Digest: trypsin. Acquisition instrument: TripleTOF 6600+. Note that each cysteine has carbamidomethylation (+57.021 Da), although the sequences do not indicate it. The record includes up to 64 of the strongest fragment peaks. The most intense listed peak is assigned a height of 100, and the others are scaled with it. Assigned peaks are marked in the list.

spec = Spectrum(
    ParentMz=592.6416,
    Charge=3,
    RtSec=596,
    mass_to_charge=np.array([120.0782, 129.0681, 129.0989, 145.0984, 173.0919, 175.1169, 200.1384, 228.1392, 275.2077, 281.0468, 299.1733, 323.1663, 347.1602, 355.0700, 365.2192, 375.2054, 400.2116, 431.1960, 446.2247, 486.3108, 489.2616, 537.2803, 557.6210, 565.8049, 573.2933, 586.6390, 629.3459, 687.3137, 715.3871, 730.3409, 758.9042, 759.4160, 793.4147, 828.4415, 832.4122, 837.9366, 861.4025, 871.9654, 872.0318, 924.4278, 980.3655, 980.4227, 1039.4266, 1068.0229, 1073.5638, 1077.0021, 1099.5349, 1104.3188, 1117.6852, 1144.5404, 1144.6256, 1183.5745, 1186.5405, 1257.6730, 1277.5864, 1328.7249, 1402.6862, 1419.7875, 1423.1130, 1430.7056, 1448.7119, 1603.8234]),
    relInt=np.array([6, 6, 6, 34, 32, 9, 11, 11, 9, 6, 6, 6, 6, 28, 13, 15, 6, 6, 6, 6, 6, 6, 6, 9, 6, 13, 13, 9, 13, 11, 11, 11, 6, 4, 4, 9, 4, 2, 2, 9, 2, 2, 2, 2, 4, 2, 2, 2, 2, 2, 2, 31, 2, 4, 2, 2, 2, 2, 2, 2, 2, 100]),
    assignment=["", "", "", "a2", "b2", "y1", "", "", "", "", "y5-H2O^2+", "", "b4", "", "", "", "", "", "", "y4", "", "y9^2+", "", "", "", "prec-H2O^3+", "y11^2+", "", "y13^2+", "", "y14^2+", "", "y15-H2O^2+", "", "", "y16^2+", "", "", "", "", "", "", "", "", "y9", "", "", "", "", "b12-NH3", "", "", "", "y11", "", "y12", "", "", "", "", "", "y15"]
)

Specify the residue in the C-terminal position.
Residue: arginine (R).

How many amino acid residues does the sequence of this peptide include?
Residues: 17.

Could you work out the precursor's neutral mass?
1774.903 Da, found by subtracting 1.00728 from the m/z and multiplying the difference by 3.

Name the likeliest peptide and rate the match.
TASSTALASENKEPLTR (confident, 99%)

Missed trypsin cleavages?
No cut occurred after K12, so the count is 1.

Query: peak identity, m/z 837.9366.
For m/z 837.9366, the assignment is y16^2+: the last 16 residues (ASSTALASENKEPLTR), charge 2+.

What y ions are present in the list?
y1, y4, y9, y11, y12, y13, y14, y15 and y16.